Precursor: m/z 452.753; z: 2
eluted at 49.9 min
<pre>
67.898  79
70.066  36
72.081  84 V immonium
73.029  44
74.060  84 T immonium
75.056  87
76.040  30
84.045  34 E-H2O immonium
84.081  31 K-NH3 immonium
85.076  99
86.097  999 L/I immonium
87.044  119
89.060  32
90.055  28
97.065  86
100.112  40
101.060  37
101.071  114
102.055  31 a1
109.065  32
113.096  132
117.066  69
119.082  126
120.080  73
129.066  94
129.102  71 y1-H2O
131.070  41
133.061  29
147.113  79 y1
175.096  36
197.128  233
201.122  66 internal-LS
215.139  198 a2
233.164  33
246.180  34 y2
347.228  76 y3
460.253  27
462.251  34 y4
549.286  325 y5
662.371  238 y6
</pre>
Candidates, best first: {"EILSDTVK": "firm"}
Share of listed intensity explained: 58%
Backbone bonds with an ion: 6 of 7
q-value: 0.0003
Source protein: Lon N-terminal domain-containing protein (CHLRE_02g141550v5, A0A2K3E436)
Protein positions: 191-198
Taxon: Chlamydomonas reinhardtii
Observed mass: 903.491 Da
Order taken from the database: E1-I2

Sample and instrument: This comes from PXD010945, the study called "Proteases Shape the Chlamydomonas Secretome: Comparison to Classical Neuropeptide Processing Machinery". Species of origin: Chlamydomonas reinhardtii. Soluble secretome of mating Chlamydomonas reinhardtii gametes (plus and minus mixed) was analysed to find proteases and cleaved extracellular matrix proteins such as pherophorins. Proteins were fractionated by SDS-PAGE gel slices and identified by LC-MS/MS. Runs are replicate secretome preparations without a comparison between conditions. The digest was prepared with trypsin. Instrument used: Orbitrap Fusion.